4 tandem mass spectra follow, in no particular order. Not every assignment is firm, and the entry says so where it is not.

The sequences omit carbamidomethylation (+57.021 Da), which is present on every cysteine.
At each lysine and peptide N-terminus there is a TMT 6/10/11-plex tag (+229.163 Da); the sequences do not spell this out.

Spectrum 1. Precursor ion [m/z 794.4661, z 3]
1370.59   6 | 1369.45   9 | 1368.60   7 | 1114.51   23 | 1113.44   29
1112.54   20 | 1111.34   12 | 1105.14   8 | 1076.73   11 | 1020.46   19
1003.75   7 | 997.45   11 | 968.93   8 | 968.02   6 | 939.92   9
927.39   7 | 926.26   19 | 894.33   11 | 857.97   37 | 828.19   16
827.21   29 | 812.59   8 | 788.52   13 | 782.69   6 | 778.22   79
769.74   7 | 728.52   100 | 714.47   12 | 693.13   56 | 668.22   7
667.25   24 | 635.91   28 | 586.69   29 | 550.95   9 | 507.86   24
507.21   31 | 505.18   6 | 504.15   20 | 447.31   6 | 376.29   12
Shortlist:
  IVVKDSAVNAVCYGAK, near certain, 99%
Monoisotopic mass: 2380.3757 Da; Intensity explained: 77%; Backbone bonds with an ion: 12 of 15; Taxon: Saccharomyces cerevisiae
Identified fragments:
1370.59   6 = none | 1369.45   9 = none | 1368.60   7 = y11 | 1114.51   23 = none | 1113.44   29 = none
1112.54   20 = none | 1111.34   12 = y8 | 1105.14   8 = none | 1076.73   11 = none | 1020.46   19 = y15^2
1003.75   7 = b15^2 | 997.45   11 = y7 | 968.93   8 = none | 968.02   6 = b14^2 | 939.92   9 = b13^2
927.39   7 = y6 13C | 926.26   19 = y6 | 894.33   11 = none | 857.97   37 = b12^2 | 828.19   16 = y5 13C
827.21   29 = y5 | 812.59   8 = none | 788.52   13 = precursor-H2O^3 | 782.69   6 = none | 778.22   79 = b11^2
769.74   7 = none | 728.52   100 = b10^2 | 714.47   12 = none | 693.13   56 = b9^2 | 668.22   7 = y4 13C
667.25   24 = y4 | 635.91   28 = b8^2 | 586.69   29 = b7^2 | 550.95   9 = b6^2 | 507.86   24 = none
507.21   31 = b5^2 | 505.18   6 = y3 13C | 504.15   20 = y3 | 447.31   6 = y2 | 376.29   12 = y1

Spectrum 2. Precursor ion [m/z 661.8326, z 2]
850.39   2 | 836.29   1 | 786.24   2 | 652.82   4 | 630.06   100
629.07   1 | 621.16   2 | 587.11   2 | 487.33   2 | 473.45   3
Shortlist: none found

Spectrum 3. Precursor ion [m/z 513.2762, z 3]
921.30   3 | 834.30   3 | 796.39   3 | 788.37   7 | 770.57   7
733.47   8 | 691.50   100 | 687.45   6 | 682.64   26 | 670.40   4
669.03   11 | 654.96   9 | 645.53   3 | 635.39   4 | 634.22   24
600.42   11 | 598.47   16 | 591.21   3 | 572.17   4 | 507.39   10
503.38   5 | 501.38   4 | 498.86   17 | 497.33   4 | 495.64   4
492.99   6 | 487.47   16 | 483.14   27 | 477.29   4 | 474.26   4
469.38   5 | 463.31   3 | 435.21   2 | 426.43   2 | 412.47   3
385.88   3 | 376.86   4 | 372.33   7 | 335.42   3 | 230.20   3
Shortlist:
  IGSISTVCCRR, near certain, 99%
Monoisotopic mass: 1536.8068 Da; Intensity explained: 38%; Backbone bonds with an ion: 6 of 10; Taxon: Saccharomyces cerevisiae
Identified fragments:
921.30   3 = none | 834.30   3 = none | 796.39   3 = none | 788.37   7 = b6 | 770.57   7 = b6-H2O
733.47   8 = none | 691.50   100 = none | 687.45   6 = b5 | 682.64   26 = b10^2 | 670.40   4 = none
669.03   11 = none | 654.96   9 = none | 645.53   3 = none | 635.39   4 = y4-NH3 13C | 634.22   24 = y4-NH3
600.42   11 = b4 | 598.47   16 = y10^2 | 591.21   3 = none | 572.17   4 = none | 507.39   10 = precursor-H2O^3
503.38   5 = none | 501.38   4 = none | 498.86   17 = none | 497.33   4 = none | 495.64   4 = none
492.99   6 = none | 487.47   16 = b3 | 483.14   27 = none | 477.29   4 = none | 474.26   4 = y3-NH3
469.38   5 = b3-H2O | 463.31   3 = none | 435.21   2 = none | 426.43   2 = y6^2 | 412.47   3 = none
385.88   3 = none | 376.86   4 = none | 372.33   7 = a2 | 335.42   3 = none | 230.20   3 = none

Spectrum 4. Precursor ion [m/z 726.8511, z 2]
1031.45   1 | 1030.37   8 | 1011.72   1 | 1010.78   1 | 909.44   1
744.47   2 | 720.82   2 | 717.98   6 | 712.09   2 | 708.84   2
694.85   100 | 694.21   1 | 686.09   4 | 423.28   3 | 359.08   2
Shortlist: unassigned

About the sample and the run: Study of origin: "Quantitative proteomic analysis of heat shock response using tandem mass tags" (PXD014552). Sampled organism(s): Saccharomyces cerevisiae. Reduction (TCEP), alkylation (iodoacetamide), chloroform-methanol cleanup, trypsin digestion, Sep-Pak desalting, TMT 2-plex labelling, basic-pH C18 fractionation into super-fractions, nano-LC C18 on Orbitrap Fusion/Lumos with CID MS2 ion trap and SPS-HCD MS3 (multinotch). Fragments were measured at unit resolution, so match them within 0.5 m/z.